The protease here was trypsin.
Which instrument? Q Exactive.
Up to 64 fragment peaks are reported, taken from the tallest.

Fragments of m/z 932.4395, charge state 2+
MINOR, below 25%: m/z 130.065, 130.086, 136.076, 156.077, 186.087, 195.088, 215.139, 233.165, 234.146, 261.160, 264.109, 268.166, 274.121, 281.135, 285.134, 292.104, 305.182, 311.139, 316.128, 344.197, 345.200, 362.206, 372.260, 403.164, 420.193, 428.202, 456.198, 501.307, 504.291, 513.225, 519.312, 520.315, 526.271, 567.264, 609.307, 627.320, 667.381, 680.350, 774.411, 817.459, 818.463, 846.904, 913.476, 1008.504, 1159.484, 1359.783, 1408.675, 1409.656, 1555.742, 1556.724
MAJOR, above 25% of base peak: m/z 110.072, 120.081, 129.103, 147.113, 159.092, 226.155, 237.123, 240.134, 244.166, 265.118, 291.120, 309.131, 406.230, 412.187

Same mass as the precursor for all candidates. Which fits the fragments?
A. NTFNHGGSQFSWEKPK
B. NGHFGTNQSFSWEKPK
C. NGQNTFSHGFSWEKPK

B, that is, NGHFGTNQSFSWEKPK. Matched b and y ions stand at 5 for A, 12 for B and 6 for C.

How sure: confident, 99%
Peak assignments:
m/z 110.072: H immonium
m/z 120.081: F immonium
m/z 129.103: y1-H2O
m/z 130.086: y1-NH3
m/z 147.113: y1
m/z 159.092: W immonium
m/z 195.088: int. GH
m/z 226.155: y2-H2O
m/z 244.166: y2
m/z 281.135: a3
m/z 285.134: int. HF
m/z 291.120: b3-H2O
m/z 292.104: b3-NH3
m/z 309.131: b3
m/z 316.128: int. WE
m/z 372.260: y3
m/z 428.202: a4
m/z 456.198: b4
m/z 501.307: y4
m/z 513.225: b5
m/z 774.411: y6
m/z 846.904: y14++
m/z 1008.504: y8
m/z 1159.484: b11-H2O
m/z 1408.675: y12
m/z 1555.742: y13